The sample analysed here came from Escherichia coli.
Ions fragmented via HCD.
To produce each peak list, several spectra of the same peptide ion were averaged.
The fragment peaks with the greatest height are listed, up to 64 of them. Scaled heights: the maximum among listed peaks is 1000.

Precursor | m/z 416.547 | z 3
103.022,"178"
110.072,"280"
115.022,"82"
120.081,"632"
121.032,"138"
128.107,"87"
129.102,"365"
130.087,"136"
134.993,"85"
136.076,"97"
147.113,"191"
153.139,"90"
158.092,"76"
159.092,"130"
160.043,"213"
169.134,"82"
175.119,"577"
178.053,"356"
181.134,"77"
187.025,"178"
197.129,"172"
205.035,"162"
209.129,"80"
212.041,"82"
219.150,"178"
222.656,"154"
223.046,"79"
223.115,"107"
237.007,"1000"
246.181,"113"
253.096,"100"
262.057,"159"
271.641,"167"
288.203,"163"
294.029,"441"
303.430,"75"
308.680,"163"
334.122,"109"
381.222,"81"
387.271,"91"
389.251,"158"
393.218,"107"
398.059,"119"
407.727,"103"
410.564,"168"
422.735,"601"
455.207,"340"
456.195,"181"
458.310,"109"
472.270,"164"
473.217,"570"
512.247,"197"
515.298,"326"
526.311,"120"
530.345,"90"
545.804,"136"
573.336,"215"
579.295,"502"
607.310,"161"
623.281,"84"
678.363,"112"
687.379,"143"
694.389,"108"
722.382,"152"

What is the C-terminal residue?
K = lysine.

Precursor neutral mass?
1246.619 Da, where the mass equals 3 times (m/z − 1.00728).

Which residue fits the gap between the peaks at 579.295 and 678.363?
It works out to 99.068, which fits valine (V) (residue mass 99.068).

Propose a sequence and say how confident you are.
KC[+57.0215]PSPVWM[+15.9949]VK
Confidence: 99%
Next best: -

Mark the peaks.
y(1)-H2O = 129.102; y(1)-NH3 = 130.087; y(1) = 147.113; immonium W = 159.092; y(2) = 246.181; y(3) = 393.218; b(4)-H2O = 455.207; b(4)-NH3 = 456.195; b(4) = 473.217; y(4)-CH4SO = 515.298; y(4) = 579.295; y(5) = 678.363

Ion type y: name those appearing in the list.
y1, y2, y3, y4 and y5.

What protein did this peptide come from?
Universal stress protein E (uspE, P0AAC0), residues 137 to 146.

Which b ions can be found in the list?
b4.

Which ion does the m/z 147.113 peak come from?
You are looking at y(1) at m/z 147.113, which corresponds to the last residue (K), charge 1+.